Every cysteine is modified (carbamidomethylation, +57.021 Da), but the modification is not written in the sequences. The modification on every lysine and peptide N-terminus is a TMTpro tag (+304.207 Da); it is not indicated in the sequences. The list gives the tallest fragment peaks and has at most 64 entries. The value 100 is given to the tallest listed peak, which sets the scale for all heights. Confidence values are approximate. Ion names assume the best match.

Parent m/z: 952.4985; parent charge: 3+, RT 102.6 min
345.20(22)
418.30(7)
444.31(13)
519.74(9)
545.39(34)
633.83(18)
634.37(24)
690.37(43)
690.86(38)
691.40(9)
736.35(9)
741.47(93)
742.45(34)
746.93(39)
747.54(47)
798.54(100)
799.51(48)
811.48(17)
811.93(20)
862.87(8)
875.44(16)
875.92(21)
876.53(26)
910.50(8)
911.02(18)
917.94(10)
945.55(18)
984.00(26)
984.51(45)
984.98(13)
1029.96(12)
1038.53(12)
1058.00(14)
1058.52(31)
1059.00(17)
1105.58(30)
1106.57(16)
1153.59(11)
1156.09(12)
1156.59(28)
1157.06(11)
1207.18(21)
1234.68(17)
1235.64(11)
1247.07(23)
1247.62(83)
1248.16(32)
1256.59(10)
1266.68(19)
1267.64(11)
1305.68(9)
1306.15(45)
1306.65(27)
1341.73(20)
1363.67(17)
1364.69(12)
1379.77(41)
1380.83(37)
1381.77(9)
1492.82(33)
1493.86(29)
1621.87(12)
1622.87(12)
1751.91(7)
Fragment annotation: y8 at 798.54 | y7 at 741.47 | y8 isotope at 799.51 | b21++ at 1306.15 | b10++ at 690.37 | b10 at 1379.77 | b11++ at 746.93 | b10 isotope at 1380.83 | y7 isotope at 742.45 | y5 at 545.39 | b11 at 1492.82 | y10 at 1105.58 | b11 isotope at 1493.86 | b20-H2O++ at 1247.07 | y3 at 345.20 | b13++ at 875.92 | b12++ at 811.93 | b9 at 1266.68 | b9++ at 633.83 | y9 at 945.55 | y11 at 1234.68 | y12 at 1363.67 | b6 at 875.44 | b16++ at 1058.00 | y4 at 444.31 | b7 at 1038.53 | y12 isotope at 1364.69 | b18++ at 1156.09 | b15++ at 1029.96 | b12 isotope at 1622.87 | b12 at 1621.87 | b9 isotope at 1267.64 | y11 isotope at 1235.64 | b8 at 1153.59 | b20++ at 1256.59 | b7++ at 519.74 | b1 at 418.30
Top hit: IAEEGAYDLLLEECFGPVTVVAR
Confidence: 99%
Mods: only the fixed ones; Formula: C122[13C]7H204N28[15N]2O40S; Error: -0.4 ppm; Bonds covered: 16 of 22; Source protein: 2,5-dioxovalerate dehydrogenase (KY5_1790c, A0A291Q5J3); Residues: 342-364; Taxon: Streptomyces formicae; Observed mass: 2854.474 Da

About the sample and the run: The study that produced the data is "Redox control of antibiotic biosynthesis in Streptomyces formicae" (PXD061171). Material from Streptomyces formicae was analysed. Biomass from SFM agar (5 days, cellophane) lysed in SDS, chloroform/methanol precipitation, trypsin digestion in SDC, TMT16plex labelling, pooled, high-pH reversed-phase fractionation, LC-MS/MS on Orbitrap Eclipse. The sample: material: whole-cell biomass; medium: SFM agar; time: 5 days growth. Digested with trypsin. Run on Orbitrap Eclipse, fragmented with CID. MS2 resolution: low (0.5 m/z tolerance).